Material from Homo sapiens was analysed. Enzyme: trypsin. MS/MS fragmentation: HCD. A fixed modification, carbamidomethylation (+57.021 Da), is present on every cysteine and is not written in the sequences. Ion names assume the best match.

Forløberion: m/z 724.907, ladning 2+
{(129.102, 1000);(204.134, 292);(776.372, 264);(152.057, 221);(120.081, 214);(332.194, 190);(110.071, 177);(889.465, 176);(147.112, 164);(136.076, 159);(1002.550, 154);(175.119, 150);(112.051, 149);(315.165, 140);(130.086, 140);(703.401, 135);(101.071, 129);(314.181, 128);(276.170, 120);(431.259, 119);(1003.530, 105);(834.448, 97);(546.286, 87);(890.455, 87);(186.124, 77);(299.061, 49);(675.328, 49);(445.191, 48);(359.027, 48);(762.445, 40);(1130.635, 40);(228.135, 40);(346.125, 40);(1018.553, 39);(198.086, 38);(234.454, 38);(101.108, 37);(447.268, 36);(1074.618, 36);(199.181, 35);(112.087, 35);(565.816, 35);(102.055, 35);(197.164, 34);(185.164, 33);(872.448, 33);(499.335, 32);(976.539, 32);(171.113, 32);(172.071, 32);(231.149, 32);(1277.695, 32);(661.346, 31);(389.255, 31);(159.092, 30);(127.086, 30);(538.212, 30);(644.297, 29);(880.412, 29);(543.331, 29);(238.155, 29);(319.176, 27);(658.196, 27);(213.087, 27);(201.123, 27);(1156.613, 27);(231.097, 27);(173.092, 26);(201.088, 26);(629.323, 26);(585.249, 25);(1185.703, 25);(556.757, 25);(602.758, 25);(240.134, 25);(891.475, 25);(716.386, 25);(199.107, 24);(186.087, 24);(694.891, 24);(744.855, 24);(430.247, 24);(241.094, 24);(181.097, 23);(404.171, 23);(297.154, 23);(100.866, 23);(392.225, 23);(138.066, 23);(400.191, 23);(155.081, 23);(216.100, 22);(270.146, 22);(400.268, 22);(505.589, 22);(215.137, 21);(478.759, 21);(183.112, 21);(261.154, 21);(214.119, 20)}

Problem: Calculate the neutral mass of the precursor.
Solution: First m/z − 1.00728, then × 2: 1447.799 Da.

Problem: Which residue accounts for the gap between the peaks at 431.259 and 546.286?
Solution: A residue mass of 115.027, that of aspartate (D), matches the observed gap of 115.027.

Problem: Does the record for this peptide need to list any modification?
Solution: Yes, modified as follows: carbamylation on the N-terminus.

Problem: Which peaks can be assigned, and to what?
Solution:
y1 +K	147.112
y2 +G	204.134
y3 +Q	332.194
y4 +V	431.259
y5 +D	546.286
y6 +E	675.328
y7 +T	776.372
y8 +I	889.465
y9 +L	1002.550
y10 +K	1130.635
y10 2+	565.816
y11 +F	1277.695
b2 +(carb)-KF	319.176
b3 +K	447.268
b8	1018.553
y1-H2O	129.102
y1-NH3	130.086
y2-H2O	186.124
y3-H2O	314.181
y3-NH3	315.165
b3-NH3	430.247
b4-NH3	543.331
p-NH3 2+	716.386
int TED	346.125
int FKL	389.255
int TEDV	445.191
immonium Q	101.071
immonium K	101.108
immonium E	102.055
immonium F	120.081

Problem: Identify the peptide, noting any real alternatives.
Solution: (carb)-KFKLITEDVQGK
Estimated confidence: 0.99
Not ruled out: none